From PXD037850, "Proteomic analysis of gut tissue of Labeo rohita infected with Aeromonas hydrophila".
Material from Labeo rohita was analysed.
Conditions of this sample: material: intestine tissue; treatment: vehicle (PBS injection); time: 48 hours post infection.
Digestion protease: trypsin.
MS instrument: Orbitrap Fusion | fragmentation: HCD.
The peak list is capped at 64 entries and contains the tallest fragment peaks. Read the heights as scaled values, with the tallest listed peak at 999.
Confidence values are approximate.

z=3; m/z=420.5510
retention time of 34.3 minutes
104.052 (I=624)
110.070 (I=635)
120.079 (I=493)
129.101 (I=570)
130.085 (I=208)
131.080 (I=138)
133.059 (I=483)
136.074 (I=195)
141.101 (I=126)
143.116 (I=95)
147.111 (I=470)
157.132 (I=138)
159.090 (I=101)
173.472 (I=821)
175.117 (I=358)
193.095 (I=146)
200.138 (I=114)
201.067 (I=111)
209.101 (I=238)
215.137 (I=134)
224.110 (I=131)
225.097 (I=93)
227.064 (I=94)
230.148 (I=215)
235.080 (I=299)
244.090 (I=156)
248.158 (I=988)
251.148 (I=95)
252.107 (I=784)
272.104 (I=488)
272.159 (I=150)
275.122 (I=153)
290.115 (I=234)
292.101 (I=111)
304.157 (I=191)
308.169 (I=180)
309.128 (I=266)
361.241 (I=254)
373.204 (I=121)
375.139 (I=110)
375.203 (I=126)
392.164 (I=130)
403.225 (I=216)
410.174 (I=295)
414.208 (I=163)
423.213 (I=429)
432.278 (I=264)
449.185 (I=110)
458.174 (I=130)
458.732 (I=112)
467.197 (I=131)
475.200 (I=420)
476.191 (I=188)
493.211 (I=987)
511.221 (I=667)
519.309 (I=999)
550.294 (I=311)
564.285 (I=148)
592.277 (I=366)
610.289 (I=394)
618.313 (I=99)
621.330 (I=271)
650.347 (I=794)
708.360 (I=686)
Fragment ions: y1 +K (147.111), y2 +T (248.158), y3 +I (361.241), y4 +A (432.278), y5 +S (519.309), y6 +M (650.347), b2 +NH (252.107), b3 +G (309.128), b4 +T (410.174), b5 +T (511.221), b6 +V (610.289), y1-H2O (129.101), y1-NH3 (130.085), y2-H2O (230.148), b2-NH3 (235.080), b3-NH3 (292.101), b4-H2O (392.164), b5-H2O (493.211), b6-H2O (592.277), a2 (224.110), internal IT (215.137), internal MSA-H2O (272.104), internal SAI (272.159), internal MSA (290.115), internal SAIT (373.204), immonium M (104.052), immonium H (110.070)
Ranking:
1. NHGTTVMSAITK, near certain
Formula: C52H90N16O18S
Theoretical neutral mass: 1258.6340 Da
Explained intensity: 59%
Bond coverage: 10 of 11
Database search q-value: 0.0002
Source protein: Hemoglobin subunit alpha-like protein (ROHU_017593, A0A498NG19)
Residues: 59-70
Protein's organism: Labeo rohita
Measured neutral mass: 1258.631 Da
Residues the ladder does not order: N1-H2
Looks chimeric with: DQVAHSAFVER (3+), giving y1 (175.117), b2 (244.090), y2 (304.157), y3 (403.225), y4 (550.294), y5 (621.330), y6 (708.360)